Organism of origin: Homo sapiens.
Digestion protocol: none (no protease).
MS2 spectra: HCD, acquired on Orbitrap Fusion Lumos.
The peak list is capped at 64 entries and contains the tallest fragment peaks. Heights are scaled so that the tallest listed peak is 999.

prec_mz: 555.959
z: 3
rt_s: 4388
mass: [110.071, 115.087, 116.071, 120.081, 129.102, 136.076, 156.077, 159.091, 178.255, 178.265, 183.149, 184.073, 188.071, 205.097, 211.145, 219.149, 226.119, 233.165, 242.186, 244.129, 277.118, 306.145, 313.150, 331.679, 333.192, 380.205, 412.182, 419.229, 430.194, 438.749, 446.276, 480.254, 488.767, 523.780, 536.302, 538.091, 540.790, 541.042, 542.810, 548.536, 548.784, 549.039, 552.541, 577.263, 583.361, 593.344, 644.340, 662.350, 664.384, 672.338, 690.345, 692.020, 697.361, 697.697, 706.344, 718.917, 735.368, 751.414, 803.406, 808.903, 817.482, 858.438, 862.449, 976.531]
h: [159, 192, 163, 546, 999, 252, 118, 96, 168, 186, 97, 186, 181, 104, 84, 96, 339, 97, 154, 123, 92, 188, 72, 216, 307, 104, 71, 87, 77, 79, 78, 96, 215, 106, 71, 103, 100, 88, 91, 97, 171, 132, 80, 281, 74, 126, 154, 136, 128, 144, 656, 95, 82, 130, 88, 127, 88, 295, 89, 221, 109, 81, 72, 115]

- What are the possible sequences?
  * GDKEFLPQSAFLKW, probability 0.99

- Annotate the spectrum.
  120.081: F immonium; 159.091: W immonium; 205.097: y1; 306.145: int(SAF); 313.150: int(PQS); 333.192: y2; 412.182: b4-18; 419.229: int(SAFL); 430.194: b4; 446.276: y3; 480.254: y8-17^2+; 488.767: y8^2+; 536.302: y9-18^2+; 577.263: b5; 593.344: y4; 644.340: int(PQSAFL); 662.350: a6; 664.384: y5; 672.338: b6-18; 690.345: b6; 751.414: y6; 862.449: y7-17; 976.531: y8